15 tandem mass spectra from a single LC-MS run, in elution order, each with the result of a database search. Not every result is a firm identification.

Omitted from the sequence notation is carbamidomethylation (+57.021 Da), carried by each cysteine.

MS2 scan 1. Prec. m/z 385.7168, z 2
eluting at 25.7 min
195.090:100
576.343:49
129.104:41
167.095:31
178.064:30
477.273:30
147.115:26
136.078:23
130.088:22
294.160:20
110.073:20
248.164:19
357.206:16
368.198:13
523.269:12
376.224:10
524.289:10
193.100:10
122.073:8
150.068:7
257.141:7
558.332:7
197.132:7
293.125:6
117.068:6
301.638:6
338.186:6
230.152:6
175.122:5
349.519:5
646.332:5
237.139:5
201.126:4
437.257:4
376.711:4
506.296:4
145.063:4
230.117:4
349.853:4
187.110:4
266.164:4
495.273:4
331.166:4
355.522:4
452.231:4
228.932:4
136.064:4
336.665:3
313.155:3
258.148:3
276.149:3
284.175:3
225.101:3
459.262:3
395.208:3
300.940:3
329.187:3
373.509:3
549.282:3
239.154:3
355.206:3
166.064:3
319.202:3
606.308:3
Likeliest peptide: SVATHQK
How sure: tentative
Lower-ranked matches: none
Fragment matches:
* 147.115 = y1
* 130.088 = y1-NH3
* 110.073 = Imm-H
* 257.141 = y4++
* 230.152 = a3
* 376.711 = parent-H2O++
* 187.110 = b2
* 495.273 = y4-H2O
* 258.148 = b3
* 395.208 = y3-NH3
* 606.308 = b6-H2O

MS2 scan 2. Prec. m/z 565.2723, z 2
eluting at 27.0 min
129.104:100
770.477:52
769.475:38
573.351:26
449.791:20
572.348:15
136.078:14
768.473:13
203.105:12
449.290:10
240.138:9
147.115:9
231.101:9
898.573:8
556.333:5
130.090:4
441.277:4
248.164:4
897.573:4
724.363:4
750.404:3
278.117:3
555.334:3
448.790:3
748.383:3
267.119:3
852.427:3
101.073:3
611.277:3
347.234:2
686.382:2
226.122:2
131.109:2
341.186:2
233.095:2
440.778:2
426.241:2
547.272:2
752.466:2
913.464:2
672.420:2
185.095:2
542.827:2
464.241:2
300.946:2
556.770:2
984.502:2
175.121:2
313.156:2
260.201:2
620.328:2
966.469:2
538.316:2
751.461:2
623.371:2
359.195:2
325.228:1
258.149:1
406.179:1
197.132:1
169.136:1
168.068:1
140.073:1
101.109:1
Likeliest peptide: YNQLM[Oxidation]TDTK
How sure: fairly confident
Lower-ranked matches: none
Error: +15.9 ppm; Taxon: Carnobacterium divergens
Fragment matches:
* 129.104 = y1-H2O
* 136.078 = Imm-Y
* 147.115 = y1
* 130.090 = y1-NH3
* 248.164 = y2
* 724.363 = y6
* 278.117 = b2
* 852.427 = y7
* 101.073 = Imm-Q
* 611.277 = y5
* 464.241 = y4
* 966.469 = y8
* 406.179 = b3
* 101.109 = Imm-K
Probable second peptide in the scan: TEKPVPQSLK (2+), giving b2 231.101, y2 260.201, y3 347.234, b3 359.195, y5 572.348, y7 768.473

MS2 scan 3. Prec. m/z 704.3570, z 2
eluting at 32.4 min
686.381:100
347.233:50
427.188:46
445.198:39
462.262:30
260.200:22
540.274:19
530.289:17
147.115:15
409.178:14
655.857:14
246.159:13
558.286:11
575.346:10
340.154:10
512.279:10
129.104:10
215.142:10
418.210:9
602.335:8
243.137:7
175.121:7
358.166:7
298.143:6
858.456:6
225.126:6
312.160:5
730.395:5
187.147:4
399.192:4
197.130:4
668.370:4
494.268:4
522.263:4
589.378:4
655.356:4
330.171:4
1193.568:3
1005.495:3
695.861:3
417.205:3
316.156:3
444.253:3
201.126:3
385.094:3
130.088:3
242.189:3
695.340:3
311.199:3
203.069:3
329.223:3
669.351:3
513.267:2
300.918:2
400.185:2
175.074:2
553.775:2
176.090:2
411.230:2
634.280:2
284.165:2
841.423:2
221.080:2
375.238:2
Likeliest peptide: LTSTM[Oxidation]QQALGDAR
How sure: fairly confident
Lower-ranked matches: none
Error: +12.1 ppm; Taxon: Carnobacterium divergens
Fragment matches:
* 246.159 = y2
* 215.142 = b2
* 418.210 = y4
* 602.335 = y6
* 175.121 = y1
* 858.456 = y8
* 730.395 = y7
* 187.147 = a2
* 197.130 = b2-H2O
* 1193.568 = y11
* 1005.495 = y9
* 553.775 = y10++
* 284.165 = b3-H2O
* 841.423 = y8-NH3

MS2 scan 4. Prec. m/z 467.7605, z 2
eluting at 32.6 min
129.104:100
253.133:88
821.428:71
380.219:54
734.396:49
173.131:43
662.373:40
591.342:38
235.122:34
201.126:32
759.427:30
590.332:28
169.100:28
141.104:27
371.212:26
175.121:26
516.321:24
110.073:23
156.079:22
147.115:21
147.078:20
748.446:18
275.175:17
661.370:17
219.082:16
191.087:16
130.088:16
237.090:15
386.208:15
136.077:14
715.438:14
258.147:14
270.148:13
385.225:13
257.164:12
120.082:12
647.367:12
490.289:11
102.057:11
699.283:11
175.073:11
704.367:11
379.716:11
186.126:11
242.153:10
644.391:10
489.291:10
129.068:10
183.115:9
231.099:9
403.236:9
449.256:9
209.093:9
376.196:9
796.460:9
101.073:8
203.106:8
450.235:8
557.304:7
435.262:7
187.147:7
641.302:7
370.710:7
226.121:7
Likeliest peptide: ISSMLQQK
How sure: confident
Lower-ranked matches: none
Error: +11.9 ppm; Taxon: Carnobacterium divergens
Fragment matches:
* 129.104 = y1-H2O
* 821.428 = y7
* 734.396 = y6
* 173.131 = a2
* 201.126 = b2
* 516.321 = y4
* 147.115 = y1
* 275.175 = y2
* 130.088 = y1-NH3
* 386.208 = y3-NH3
* 258.147 = y2-NH3
* 270.148 = b3-H2O
* 385.225 = y3-H2O
* 257.164 = y2-H2O
* 647.367 = y5
* 183.115 = b2-H2O
* 403.236 = y3
* 101.073 = Imm-Q

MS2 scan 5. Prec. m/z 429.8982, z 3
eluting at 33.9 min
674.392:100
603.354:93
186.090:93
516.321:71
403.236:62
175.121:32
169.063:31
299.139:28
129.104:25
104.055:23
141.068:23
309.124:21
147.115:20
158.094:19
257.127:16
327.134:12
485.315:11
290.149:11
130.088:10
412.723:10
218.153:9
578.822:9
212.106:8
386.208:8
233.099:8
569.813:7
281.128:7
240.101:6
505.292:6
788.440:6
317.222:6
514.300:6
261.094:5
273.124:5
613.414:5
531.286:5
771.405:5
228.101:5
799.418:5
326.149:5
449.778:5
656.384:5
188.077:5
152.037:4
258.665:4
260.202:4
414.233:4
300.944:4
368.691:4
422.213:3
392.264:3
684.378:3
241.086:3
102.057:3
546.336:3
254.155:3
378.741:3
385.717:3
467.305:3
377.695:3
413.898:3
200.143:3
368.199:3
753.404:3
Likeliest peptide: MEEDGLKGPIAK
How sure: fairly confident
Lower-ranked matches: none
Error: +14.5 ppm; Taxon: Carnobacterium divergens
Fragment matches:
* 129.104 = y1-H2O
* 104.055 = Imm-M
* 147.115 = y1
* 485.315 = y5
* 130.088 = y1-NH3
* 218.153 = y2
* 578.822 = y11++
* 233.099 = a2
* 569.813 = y11-H2O++
* 505.292 = y10-H2O++
* 514.300 = y10++
* 261.094 = b2
* 613.414 = y6
* 449.778 = y9++
* 392.264 = y8++
* 102.057 = Imm-E
* 200.143 = y2-H2O
Probable second peptide in the scan: ANASILDR (2+), giving y1 175.121, b2 186.090, b3 257.127, y2 290.149, y3 403.236, y4 516.321, y5 603.354, y6 674.392, y7 788.440

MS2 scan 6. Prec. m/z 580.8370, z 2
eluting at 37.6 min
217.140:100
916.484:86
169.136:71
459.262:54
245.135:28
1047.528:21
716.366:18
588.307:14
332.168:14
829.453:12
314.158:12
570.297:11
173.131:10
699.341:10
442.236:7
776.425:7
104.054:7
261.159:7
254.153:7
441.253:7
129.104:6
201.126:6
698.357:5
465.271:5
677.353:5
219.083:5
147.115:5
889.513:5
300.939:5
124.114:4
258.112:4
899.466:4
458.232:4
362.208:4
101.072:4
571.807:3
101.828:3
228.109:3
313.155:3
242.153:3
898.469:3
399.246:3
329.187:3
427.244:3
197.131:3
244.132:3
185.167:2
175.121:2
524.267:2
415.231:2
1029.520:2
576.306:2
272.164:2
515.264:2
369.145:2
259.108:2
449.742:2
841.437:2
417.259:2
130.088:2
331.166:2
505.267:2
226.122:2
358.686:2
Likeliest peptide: ATVIVTAGSVDK
How sure: fairly confident
Lower-ranked matches: none
Error: +12.6 ppm
Fragment matches:
* 776.425 = y8
* 254.153 = b3-H2O
* 129.104 = y1-H2O
* 677.353 = y7
* 147.115 = y1
* 889.513 = y9
* 244.132 = y2-H2O
* 576.306 = y6
* 272.164 = b3
* 130.088 = y1-NH3
* 505.267 = y5
Probable second peptide in the scan: IMSLQEPTNK (2+), giving b2 245.135, y2 261.159, b3 332.168, y3 362.208, y4 459.262, y5 588.307, y6 716.366, y7 829.453, y8 916.484, y9 1047.528

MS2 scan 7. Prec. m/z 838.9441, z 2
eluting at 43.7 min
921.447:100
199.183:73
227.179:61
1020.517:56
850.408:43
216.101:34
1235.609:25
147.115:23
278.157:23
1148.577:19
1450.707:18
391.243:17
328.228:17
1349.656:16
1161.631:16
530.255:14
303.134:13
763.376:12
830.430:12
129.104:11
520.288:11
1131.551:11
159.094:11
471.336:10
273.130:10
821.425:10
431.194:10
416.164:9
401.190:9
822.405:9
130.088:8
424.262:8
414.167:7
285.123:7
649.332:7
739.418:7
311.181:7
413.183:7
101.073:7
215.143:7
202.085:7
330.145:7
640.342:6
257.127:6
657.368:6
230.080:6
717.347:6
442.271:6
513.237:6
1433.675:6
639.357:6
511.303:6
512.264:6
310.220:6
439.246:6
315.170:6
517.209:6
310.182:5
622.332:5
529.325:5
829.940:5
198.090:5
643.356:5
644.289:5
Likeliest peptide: LLTNSQVASNEELMK
How sure: confident
Lower-ranked matches: none
Error: +17.0 ppm
Fragment matches:
* 921.447 = y8
* 199.183 = a2
* 227.179 = b2
* 1020.517 = y9
* 850.408 = y7
* 216.101 = int(TN)
* 1235.609 = y11
* 147.115 = y1
* 278.157 = y2
* 1148.577 = y10
* 1450.707 = y13
* 391.243 = y3
* 328.228 = b3
* 1349.656 = y12
* 303.134 = int(TNS)
* 763.376 = y6
* 830.430 = parent-NH3++
* 129.104 = y1-H2O
* 520.288 = y4
* 1131.551 = y10-NH3
* 431.194 = int(TNSQ)
* 130.088 = y1-NH3
* 424.262 = b4-H2O
* 285.123 = int(TNS-H2O)
* 649.332 = y5
* 101.073 = Imm-Q
* 215.143 = int(LT)
* 202.085 = int(NS)
* 330.145 = int(NSQ)
* 640.342 = b6-NH3
* 657.368 = b6
* 717.347 = y13-NH3++
* 442.271 = b4
* 1433.675 = y13-NH3
* 639.357 = b6-H2O
* 310.220 = b3-H2O
* 315.170 = int(SQV)
* 829.940 = parent-H2O++
* 198.090 = int(TN-H2O)

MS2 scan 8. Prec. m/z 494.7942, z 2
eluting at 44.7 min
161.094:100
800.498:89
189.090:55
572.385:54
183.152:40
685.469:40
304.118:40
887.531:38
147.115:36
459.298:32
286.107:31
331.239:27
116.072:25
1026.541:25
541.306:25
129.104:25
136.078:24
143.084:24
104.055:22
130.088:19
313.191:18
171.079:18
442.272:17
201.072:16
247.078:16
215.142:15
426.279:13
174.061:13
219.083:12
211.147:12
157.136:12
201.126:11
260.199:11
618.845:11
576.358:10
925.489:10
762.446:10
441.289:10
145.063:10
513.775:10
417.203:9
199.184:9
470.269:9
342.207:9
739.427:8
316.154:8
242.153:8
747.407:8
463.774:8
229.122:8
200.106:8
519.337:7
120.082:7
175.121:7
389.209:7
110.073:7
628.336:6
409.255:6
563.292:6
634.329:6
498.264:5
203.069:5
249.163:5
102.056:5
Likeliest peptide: TVTVQEAIK
How sure: leaning
Lower-ranked matches: TVTVEQAIK (doubtful)
Fragment matches (first sequence):
* 887.531 = y8
* 147.115 = y1
* 331.239 = y3
* 129.104 = y1-H2O
* 130.088 = y1-NH3
* 442.272 = y4-H2O
* 201.126 = b2
* 260.199 = y2
* 102.056 = Imm-E
Probable second peptide in the scan: MDPITGEYGPFKK (3+), giving b2 247.078, y4 519.337, y5 576.358, y6 739.427, y8 925.489, y9 1026.541

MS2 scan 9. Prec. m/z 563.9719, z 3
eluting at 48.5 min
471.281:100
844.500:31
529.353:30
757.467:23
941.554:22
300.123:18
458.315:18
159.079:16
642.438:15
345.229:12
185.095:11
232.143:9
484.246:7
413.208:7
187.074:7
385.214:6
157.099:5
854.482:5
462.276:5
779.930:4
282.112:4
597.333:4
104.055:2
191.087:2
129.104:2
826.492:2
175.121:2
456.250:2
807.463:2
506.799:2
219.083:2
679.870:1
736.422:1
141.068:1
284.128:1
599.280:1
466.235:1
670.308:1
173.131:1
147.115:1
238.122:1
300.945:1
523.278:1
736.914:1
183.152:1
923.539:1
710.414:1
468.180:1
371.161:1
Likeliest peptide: MSLNDEEKVDLVGLK
How sure: fairly confident
Lower-ranked matches: none
Error: +16.8 ppm
Fragment matches:
* 779.930 = y14++
* 104.055 = Imm-M
* 191.087 = a2
* 219.083 = b2
* 679.870 = y12++
* 147.115 = y1

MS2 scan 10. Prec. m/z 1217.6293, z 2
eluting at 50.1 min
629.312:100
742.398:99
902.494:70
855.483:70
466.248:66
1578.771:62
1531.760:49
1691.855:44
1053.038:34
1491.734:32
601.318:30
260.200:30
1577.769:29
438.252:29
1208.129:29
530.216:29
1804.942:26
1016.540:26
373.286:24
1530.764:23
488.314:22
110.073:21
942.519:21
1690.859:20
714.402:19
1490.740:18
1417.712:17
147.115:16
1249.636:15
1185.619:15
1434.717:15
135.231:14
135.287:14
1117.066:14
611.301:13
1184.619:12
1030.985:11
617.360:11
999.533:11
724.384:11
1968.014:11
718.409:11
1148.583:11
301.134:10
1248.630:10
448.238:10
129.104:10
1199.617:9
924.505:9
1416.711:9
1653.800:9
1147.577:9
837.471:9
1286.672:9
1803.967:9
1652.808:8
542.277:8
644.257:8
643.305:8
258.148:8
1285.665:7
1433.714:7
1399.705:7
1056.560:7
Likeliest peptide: SLGAHYVISGGQTM[Oxidation]NPSTEDILK
How sure: tentative
Lower-ranked matches: SLGAHYIVSGGQTM[Oxidation]NPSTEDILK (doubtful)
Fragment matches (first sequence):
* 629.312 = b6
* 902.494 = y8
* 466.248 = b5
* 601.318 = a6
* 260.200 = y2
* 438.252 = a5
* 530.216 = int(PSTED)
* 1016.540 = y9
* 373.286 = y3
* 488.314 = y4
* 110.073 = Imm-H
* 147.115 = y1
* 1185.619 = parent-CH4SO++
* 611.301 = b6-H2O
* 617.360 = y5
* 718.409 = y6
* 448.238 = b5-H2O
* 129.104 = y1-H2O
* 643.305 = int(PSTEDI)
* 258.148 = b3

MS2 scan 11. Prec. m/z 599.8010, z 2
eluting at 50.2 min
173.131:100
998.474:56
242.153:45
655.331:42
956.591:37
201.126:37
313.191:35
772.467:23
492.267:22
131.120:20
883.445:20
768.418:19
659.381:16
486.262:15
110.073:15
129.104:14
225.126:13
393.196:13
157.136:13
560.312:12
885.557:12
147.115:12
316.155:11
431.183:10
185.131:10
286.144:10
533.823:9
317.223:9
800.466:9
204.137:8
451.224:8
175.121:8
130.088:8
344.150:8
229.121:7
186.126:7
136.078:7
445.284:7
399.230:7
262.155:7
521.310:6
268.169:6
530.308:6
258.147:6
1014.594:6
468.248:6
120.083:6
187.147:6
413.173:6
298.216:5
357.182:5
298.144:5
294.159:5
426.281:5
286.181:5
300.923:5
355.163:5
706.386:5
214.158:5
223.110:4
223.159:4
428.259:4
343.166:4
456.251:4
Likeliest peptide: SLDDLYVMSR
How sure: confident
Lower-ranked matches: none
Error: +14.6 ppm; Taxon: Carnobacterium divergens
Fragment matches:
* 173.131 = a2
* 998.474 = y8
* 655.331 = y5
* 201.126 = b2
* 492.267 = y4
* 883.445 = y7
* 768.418 = y6
* 393.196 = y3
* 316.155 = b3
* 431.183 = b4
* 175.121 = y1
* 344.150 = int(LDD)
* 229.121 = int(LD)
* 136.078 = Imm-Y
* 262.155 = y2
* 413.173 = b4-H2O
* 298.144 = b3-H2O

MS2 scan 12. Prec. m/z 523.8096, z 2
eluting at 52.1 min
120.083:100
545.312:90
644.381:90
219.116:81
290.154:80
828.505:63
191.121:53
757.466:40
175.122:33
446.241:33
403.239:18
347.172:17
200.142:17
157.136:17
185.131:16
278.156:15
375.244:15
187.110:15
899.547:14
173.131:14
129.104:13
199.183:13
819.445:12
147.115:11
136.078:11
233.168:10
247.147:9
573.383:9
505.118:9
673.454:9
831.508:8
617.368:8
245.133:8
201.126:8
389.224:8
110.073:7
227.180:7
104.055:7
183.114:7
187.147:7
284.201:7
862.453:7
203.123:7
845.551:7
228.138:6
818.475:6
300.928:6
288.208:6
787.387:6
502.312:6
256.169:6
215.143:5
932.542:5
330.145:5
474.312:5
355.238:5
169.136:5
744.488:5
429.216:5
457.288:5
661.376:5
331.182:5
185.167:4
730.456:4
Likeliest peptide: FAALVVVGDR
How sure: confident
Lower-ranked matches: none
Error: +12.0 ppm
Fragment matches:
* 120.083 = Imm-F
* 545.312 = y5
* 644.381 = y6
* 219.116 = b2
* 290.154 = b3
* 828.505 = y8
* 191.121 = a2
* 757.466 = b8
* 175.122 = y1
* 446.241 = y4
* 403.239 = b4
* 347.172 = y3
* 157.136 = int(AL-CO)
* 185.131 = int(AL)
* 375.244 = a4
* 899.547 = y9
* 284.201 = int(ALV)
* 502.312 = b5
* 256.169 = int(AAL)
* 330.145 = y3-NH3
* 474.312 = a5
* 355.238 = int(AALV)
* 429.216 = y4-NH3

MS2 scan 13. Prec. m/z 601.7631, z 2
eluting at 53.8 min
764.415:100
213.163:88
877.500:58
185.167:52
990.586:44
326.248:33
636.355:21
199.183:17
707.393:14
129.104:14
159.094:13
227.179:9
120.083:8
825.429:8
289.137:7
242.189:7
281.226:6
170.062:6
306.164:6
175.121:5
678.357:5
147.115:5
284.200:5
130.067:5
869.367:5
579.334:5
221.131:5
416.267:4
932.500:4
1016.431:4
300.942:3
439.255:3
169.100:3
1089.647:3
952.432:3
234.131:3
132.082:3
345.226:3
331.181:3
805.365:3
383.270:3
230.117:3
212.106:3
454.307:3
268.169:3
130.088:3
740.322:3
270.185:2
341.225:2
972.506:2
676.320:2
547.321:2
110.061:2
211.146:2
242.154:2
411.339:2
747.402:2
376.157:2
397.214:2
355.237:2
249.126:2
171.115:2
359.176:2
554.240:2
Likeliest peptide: WFEWMM[Oxidation]EK
How sure: tentative
Lower-ranked matches: WFEWM[Oxidation]MEK (tentative)
Fragment matches (first sequence):
* 129.104 = y1-H2O
* 159.094 = Imm-W
* 120.083 = Imm-F
* 306.164 = a2
* 147.115 = y1
* 869.367 = y6
* 1016.431 = y7
* 952.432 = y7-CH4SO
* 805.365 = y6-CH4SO
* 130.088 = y1-NH3
* 740.322 = y5
* 676.320 = y5-CH4SO
* 554.240 = y4
Probable second peptide in the scan: IVILGAGYAGLR (2+), giving y1 175.121, b2 213.163, b3 326.248, y4 416.267, y5 579.334, y6 636.355, y7 707.393, y8 764.415, y9 877.500, y10 990.586

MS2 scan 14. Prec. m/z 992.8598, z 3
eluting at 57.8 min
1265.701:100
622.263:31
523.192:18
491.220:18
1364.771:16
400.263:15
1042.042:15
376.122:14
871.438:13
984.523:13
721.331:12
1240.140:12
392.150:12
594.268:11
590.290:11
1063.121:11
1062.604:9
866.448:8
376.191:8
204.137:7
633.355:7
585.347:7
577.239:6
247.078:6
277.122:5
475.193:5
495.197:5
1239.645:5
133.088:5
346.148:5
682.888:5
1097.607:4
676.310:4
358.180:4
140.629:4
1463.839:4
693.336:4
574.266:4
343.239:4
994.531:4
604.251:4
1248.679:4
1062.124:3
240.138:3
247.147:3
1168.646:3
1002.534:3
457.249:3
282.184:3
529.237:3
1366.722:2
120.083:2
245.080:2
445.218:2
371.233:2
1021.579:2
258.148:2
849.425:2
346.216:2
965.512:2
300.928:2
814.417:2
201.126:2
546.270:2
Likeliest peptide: VTGIQPYGAFVSLDKETQGLVHISECK
How sure: tentative
Lower-ranked matches: none
Fragment matches:
* 1240.140 = y22++ 13C
* 1239.645 = y22++
* 240.138 = b3-H2O
* 120.083 = Imm-F
* 371.233 = b4
* 258.148 = b3
* 201.126 = b2

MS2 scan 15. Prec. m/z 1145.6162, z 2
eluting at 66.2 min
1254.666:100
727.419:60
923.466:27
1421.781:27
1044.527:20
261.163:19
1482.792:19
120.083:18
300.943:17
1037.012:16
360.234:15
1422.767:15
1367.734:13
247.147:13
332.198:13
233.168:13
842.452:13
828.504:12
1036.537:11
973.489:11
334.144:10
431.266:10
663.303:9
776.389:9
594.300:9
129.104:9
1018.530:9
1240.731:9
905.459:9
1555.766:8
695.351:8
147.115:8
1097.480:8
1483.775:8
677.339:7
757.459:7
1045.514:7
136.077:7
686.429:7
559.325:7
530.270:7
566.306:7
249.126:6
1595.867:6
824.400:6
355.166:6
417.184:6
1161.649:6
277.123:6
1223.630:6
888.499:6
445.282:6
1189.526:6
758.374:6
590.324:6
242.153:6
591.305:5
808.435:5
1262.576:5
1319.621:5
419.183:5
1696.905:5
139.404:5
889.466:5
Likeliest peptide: FIFGETLDLPIAMDPAQVANK
How sure: fairly confident
Lower-ranked matches: none
Error: +20.2 ppm
Fragment matches:
* 1254.666 = y12
* 727.419 = y7
* 923.466 = b8
* 1044.527 = y10
* 261.163 = b2
* 1482.792 = y14
* 120.083 = Imm-F
* 332.198 = y3
* 233.168 = a2
* 842.452 = y8
* 973.489 = y9
* 334.144 = int(FGE)
* 431.266 = y4
* 594.300 = b5
* 129.104 = y1-H2O
* 1018.530 = b9-H2O
* 905.459 = b8-H2O
* 695.351 = b6
* 147.115 = y1
* 677.339 = b6-H2O
* 559.325 = y5
* 566.306 = a5
* 1595.867 = y15
* 808.435 = b7
* 1696.905 = y16

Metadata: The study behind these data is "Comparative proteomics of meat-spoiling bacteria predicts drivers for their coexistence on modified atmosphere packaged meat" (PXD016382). Experimental condition: material: bacterial cells; medium: meat simulation medium; time: exponential growth phase. Proteolytic enzyme: trypsin. MS2 spectra: HCD, acquired on Q Exactive HF-X.